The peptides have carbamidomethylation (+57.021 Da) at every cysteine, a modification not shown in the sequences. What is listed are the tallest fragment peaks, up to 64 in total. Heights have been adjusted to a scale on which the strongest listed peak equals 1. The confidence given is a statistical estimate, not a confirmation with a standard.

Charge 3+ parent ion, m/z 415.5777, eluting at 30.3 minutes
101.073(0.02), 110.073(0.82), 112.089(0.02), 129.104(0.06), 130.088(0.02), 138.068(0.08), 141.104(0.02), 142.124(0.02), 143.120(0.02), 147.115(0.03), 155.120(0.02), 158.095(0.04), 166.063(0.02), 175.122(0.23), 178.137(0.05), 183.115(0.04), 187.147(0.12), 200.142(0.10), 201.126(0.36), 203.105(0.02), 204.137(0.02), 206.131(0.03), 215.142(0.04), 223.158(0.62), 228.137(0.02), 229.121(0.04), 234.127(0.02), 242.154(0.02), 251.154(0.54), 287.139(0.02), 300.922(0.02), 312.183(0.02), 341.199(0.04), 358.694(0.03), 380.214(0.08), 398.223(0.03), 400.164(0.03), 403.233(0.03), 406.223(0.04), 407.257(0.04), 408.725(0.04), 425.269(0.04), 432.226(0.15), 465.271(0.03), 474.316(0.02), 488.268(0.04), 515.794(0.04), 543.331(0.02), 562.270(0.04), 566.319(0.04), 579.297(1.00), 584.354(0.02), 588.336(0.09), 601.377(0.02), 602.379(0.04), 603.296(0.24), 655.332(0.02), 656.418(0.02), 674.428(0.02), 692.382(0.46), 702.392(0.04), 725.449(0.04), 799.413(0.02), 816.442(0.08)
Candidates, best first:
1. ITTINNGKLDR	very likely, 90%
Modifications: none
Formula: C52H93N17O18
Monoisotopic mass: 1243.6884 Da
Bond coverage: 7 of 10
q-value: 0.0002
Observed mass: 1243.711 Da
Interpreted peaks:
101.073(0.02) [unassigned], 110.073(0.82) [unassigned], 112.089(0.02) [R-NH3 immonium], 129.104(0.06) [unassigned], 130.088(0.02) [unassigned], 138.068(0.08) [unassigned], 141.104(0.02) [unassigned], 142.124(0.02) [unassigned], 143.120(0.02) [unassigned], 147.115(0.03) [unassigned], 155.120(0.02) [unassigned], 158.095(0.04) [y1-NH3], 166.063(0.02) [unassigned], 175.122(0.23) [y1], 178.137(0.05) [unassigned], 183.115(0.04) [unassigned], 187.147(0.12) [a2], 200.142(0.10) [unassigned], 201.126(0.36) [unassigned], 203.105(0.02) [unassigned], 204.137(0.02) [unassigned], 206.131(0.03) [unassigned], 215.142(0.04) [b2], 223.158(0.62) [unassigned], 228.137(0.02) [unassigned], 229.121(0.04) [unassigned], 234.127(0.02) [unassigned], 242.154(0.02) [unassigned], 251.154(0.54) [unassigned], 287.139(0.02) [unassigned], 300.922(0.02) [unassigned], 312.183(0.02) [unassigned], 341.199(0.04) [unassigned], 358.694(0.03) [unassigned], 380.214(0.08) [unassigned], 398.223(0.03) [unassigned], 400.164(0.03) [unassigned], 403.233(0.03) [y3], 406.223(0.04) [unassigned], 407.257(0.04) [unassigned], 408.725(0.04) [y7++], 425.269(0.04) [unassigned], 432.226(0.15) [unassigned], 465.271(0.03) [y8++], 474.316(0.02) [unassigned], 488.268(0.04) [unassigned], 515.794(0.04) [y9++], 543.331(0.02) [b5], 562.270(0.04) [unassigned], 566.319(0.04) [y10++], 579.297(1.00) [unassigned], 584.354(0.02) [unassigned], 588.336(0.09) [unassigned], 601.377(0.02) [unassigned], 602.379(0.04) [unassigned], 603.296(0.24) [unassigned], 655.332(0.02) [unassigned], 656.418(0.02) [unassigned], 674.428(0.02) [unassigned], 692.382(0.46) [unassigned], 702.392(0.04) [y6], 725.449(0.04) [unassigned], 799.413(0.02) [y7-NH3], 816.442(0.08) [y7]
Probably co-isolated: HLFGAER/2 at m/z 415.23, with 251.15 = b2 | 398.22 = b3 | 432.23 = y4 | 579.30 = y5 | 655.33 = b6 | 692.38 = y6

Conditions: Conditions of this sample: material: bacterial cells; medium: meat simulation medium; time: exponential growth phase. Enzymatic digestion was performed using trypsin. MS2 spectra: HCD, acquired on Q Exactive HF-X.